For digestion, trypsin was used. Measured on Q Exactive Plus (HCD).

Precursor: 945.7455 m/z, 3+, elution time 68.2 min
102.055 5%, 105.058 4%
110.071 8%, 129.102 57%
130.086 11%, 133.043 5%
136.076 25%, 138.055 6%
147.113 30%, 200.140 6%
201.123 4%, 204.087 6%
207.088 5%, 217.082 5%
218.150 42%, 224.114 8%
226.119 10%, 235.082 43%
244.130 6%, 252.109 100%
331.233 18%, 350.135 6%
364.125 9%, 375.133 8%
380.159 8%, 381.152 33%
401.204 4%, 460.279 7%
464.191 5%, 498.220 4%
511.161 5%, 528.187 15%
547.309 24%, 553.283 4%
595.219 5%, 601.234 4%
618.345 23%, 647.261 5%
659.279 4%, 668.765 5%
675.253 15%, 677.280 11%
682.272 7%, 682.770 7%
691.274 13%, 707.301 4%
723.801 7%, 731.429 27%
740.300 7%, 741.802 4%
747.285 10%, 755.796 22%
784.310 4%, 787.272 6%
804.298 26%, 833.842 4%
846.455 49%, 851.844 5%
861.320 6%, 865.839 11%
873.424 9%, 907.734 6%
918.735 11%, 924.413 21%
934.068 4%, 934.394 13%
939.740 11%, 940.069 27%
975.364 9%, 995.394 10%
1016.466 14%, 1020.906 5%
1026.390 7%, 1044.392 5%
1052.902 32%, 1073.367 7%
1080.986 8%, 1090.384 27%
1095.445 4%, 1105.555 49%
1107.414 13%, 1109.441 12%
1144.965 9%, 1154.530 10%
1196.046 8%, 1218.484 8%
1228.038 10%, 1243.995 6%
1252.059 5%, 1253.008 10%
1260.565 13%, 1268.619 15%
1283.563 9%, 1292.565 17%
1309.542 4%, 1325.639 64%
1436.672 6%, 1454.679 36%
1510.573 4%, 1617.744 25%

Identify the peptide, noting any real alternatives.
NHEM[Oxidation]FEGNDKYEGYC[Carbamidomethyl]VDLASEIAK
Conf.: almost certain

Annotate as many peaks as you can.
{"102.06": "imm(E)", "110.07": "imm(H)", "129.10": "y1-H2O", "130.09": "y1-NH3", "133.04": "imm(C(cam))", "136.08": "imm(Y)", "147.11": "y1", "200.14": "y2-H2O", "201.12": "y2-NH3", "217.08": "int. SE", "218.15": "y2", "224.11": "a2", "235.08": "b2-NH3", "244.13": "int. DK", "252.11": "b2", "331.23": "y3", "350.14": "int. YEG", "364.13": "b3-NH3", "375.13": "int. C[Carbamidomethyl]VD", "381.15": "b3", "401.20": "int. LASE", "460.28": "y4", "464.19": "b4-CH4SO", "511.16": "b4-NH3", "528.19": "b4", "547.31": "y5", "553.28": "y10++", "601.23": "b10-NH3++", "618.35": "y6", "647.26": "a5", "675.25": "b5", "682.27": "b11-H2O++", "682.77": "b11-NH3++", "691.27": "b11++", "731.43": "y7", "740.30": "b6-CH4SO", "747.29": "b12-NH3++", "755.80": "b12++", "784.31": "b13++", "787.27": "b6-NH3", "804.30": "b6", "846.46": "y8", "861.32": "b7", "865.84": "b14++", "873.42": "y15++", "907.73": "y23+++", "924.41": "precursor-CH4SO+++", "939.74": "precursor-H2O+++", "940.07": "precursor-NH3+++", "975.36": "b8", "995.39": "b16++", "1016.47": "y18++", "1026.39": "b9-CH4SO", "1044.39": "b17-NH3++", "1052.90": "b17++", "1073.37": "b9-NH3", "1080.99": "y19++", "1090.38": "b9", "1105.56": "y10", "1109.44": "b18++", "1144.97": "b19++", "1154.53": "y20++", "1196.05": "y21-CH4SO++", "1218.48": "b10", "1228.04": "y21++", "1244.00": "b21-H2O++", "1253.01": "b21++", "1260.57": "y22-CH4SO++", "1268.62": "y11", "1283.56": "y22-H2O++", "1292.57": "y22++", "1309.54": "b22++", "1325.64": "y12", "1436.67": "y13-H2O", "1454.68": "y13", "1617.74": "y14"}